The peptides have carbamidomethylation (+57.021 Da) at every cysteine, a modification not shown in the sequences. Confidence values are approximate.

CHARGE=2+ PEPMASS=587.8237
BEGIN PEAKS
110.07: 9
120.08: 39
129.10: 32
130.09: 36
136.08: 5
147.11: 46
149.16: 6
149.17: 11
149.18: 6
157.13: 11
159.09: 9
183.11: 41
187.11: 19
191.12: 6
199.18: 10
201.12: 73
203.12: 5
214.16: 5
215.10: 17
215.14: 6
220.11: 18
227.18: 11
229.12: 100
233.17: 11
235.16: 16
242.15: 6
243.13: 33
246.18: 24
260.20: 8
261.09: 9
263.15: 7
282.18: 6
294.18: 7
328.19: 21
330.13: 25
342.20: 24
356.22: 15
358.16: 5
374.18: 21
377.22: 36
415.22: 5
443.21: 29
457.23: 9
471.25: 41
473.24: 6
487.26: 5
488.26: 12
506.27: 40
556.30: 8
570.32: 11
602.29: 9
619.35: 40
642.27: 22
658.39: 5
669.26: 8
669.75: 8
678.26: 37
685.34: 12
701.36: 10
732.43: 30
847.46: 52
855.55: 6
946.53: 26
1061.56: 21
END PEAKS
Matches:
1. LDVDIIEMVK | 0.99
PTMs: none; Chemical formula: C52H91N11O17S; Theoretical neutral mass: 1173.6315 Da; Precursor error: +1.1 ppm; Cleavages seen: 9 of 9; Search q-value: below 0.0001; From protein: Galactokinase (galK, Q8RHD0); Position in protein: 147-156; Taxon: Fusobacterium nucleatum; Measured neutral mass: 1173.633 Da; Residues the ladder does not order: none
Peak labels:
229.12,b2
201.12,a2
847.46,y7
147.11,y1
471.25,internal DIIE
619.35,y5
506.27,y4
130.09,y1-NH3
377.22,y3
243.13,internal IE
129.10,y1-H2O
732.43,y6
443.21,b4
946.53,y8
330.13,internal DVD
246.18,y2
342.20,internal DII
1061.56,y9
328.19,b3
374.18,internal IEM
187.11,internal DV-CO
215.10,internal DV
356.22,internal IIE
488.26,y4-H2O
227.18,internal II
199.18,internal II-CO
261.09,internal EM
556.30,b5
473.24,internal IEMV
215.14,internal IE-CO
415.22,a4
487.26,internal IIEM

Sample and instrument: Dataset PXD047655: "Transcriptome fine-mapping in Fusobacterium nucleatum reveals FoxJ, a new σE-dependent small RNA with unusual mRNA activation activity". Derived from Fusobacterium nucleatum subsp. nucleatum ATCC 23726. Conditions of this sample: strain: ATCC 23726; material: cells; genome: NZ_CP028109.1. The protein sample was treated with trypsin for digestion. Data were collected with HCD fragmentation on Orbitrap Fusion.